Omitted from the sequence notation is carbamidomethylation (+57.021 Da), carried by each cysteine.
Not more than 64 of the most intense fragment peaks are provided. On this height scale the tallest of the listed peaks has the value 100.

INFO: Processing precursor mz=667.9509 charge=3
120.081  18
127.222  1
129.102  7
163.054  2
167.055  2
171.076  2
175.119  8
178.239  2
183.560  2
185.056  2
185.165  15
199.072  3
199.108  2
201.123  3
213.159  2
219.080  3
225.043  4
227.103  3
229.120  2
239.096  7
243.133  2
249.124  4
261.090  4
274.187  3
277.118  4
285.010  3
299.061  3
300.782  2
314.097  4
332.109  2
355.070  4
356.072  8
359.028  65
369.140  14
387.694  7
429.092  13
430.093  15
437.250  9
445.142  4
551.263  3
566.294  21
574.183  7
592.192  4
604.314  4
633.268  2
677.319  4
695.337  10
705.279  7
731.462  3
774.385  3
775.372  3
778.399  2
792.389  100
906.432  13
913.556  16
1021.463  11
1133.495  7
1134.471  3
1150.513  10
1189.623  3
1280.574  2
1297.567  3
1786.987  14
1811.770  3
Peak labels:
- 175.119: y1 +R
- 274.187: y2 +V
- 437.250: y3 +Y
- 566.294: y4 +E
- 695.337: y5 +E
- 792.389: y6 +P
- 906.432: y7 +N
- 1021.463: y8 +D
- 1297.567: y10 +FE
- 332.109: b3 +ESD
- 592.192: b5 +ME
- 705.279: b6 +L
- 677.319: y5-H2O
- 774.385: y6-H2O
- 387.694: y6-H2O++
- 199.072: b2-H2O
- 314.097: b3-H2O
- 445.142: b4-H2O
- 574.183: b5-H2O
- 199.108: int(PE-CO)
- 227.103: int(PE)
- 243.133: int(EL)
- 249.124: int(FE-CO)
- 261.090: int(ME)
- 277.118: int(FE)
- 120.081: imm. F
Likeliest peptide: ESDMELFEDNPEEYVR
Chance of being right: 99%
Lower-ranked matches: n/a
Modified residues: none | Precursor error: -0.0 ppm | Explained intensity: 50% | Cleavages seen: 11 of 15 | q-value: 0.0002

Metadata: Organisms in this study: Spodoptera frugiperda and Trichoplusia ni. Sample details: strain: High Five; material: cells; extract: tryptic peptides, high pH reversed-phase prefractionated; method: MaxQuant Andromeda peak list, HCD FTMS. The peptides come from proteins digested with trypsin. Note that fragments of known charge are reported as if singly charged.